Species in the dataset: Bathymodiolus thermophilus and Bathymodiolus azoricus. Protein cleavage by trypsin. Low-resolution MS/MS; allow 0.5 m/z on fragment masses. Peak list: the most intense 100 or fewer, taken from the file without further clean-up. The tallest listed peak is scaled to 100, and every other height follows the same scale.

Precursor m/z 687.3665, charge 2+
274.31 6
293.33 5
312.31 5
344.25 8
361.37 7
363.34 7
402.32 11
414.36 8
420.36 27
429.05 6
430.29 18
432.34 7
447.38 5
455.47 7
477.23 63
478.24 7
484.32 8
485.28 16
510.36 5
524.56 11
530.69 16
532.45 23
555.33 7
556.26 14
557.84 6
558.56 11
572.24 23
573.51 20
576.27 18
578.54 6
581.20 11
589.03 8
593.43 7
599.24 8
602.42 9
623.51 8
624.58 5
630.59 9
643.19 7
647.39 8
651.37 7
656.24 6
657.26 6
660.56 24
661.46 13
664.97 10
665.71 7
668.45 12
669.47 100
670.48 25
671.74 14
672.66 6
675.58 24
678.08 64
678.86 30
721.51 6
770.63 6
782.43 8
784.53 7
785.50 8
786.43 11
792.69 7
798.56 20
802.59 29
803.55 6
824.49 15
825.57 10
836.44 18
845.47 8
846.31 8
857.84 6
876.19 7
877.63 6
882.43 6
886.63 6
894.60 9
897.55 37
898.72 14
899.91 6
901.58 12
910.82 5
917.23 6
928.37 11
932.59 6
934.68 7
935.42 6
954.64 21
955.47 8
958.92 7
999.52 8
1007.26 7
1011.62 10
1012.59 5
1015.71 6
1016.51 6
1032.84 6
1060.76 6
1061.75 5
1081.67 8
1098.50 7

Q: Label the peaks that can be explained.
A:
b_3 344.25
y_3 363.34
y_4 420.36
y_5 477.23
y_5 M+1 478.24
b_5 572.24
y_11++ 573.51
y_6 576.27
precursor-H2O++ 678.08
y_8-H2O 784.53
y_8-NH3 785.50
b_7 798.56
y_8 802.59
y_8 M+1 803.55
b_8 897.55
b_8 M+1 898.72
y_9 901.58
b_9 954.64
b_9 M+1 955.47
b_10 1011.62
b_11 1098.50

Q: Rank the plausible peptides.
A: DIDEVIIVGGSTR
Conf.: secure

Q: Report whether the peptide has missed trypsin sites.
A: No.